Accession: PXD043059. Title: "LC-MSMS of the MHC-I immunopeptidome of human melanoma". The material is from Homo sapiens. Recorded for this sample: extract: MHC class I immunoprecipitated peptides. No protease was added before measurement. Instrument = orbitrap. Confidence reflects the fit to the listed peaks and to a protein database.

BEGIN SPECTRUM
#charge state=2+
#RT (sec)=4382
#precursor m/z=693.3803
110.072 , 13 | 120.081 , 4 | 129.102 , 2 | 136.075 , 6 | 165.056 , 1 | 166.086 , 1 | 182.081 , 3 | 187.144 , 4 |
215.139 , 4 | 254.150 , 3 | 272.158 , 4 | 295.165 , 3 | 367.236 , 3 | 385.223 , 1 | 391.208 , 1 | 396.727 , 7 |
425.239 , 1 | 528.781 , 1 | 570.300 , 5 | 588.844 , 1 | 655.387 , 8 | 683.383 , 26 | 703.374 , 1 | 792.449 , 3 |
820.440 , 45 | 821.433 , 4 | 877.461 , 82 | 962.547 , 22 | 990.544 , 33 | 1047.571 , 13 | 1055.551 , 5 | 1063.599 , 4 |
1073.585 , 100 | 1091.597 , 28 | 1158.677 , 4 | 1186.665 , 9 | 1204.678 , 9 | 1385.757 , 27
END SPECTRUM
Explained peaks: 1073.585 is b_10-H2O | 877.461 is b_8 | 820.440 is b_7 | 990.544 is b_9 | 1091.597 is b_10 | 1385.757 is precursor | 683.383 is b_6 | 962.547 is a_9 | 110.072 is imm. H | 1186.665 is b_11-H2O | 1204.678 is b_11 | 655.387 is a_6 | 136.075 is imm. Y | 570.300 is b_5 | 215.139 is LT internal | 187.144 is LT-CO internal | 272.158 is GLT internal | 1063.599 is a_10 | 792.449 is a_7 | 295.165 is y_2 | 254.150 is GLT-H2O internal | 182.081 is y_1 | 385.223 is b_3 | 703.374 is y_6
Proposed peptide: RVEANLHGLTLY
Assignment confidence: 0.99
Share of listed intensity explained: 90% | Source protein: DNA damage-regulated autophagy modulator protein 2 (DRAM2, Q6UX65) | Residues: 236-247 | Neutral mass: 1384.746 Da | Residues the ladder does not order: R1-E3, A4-N5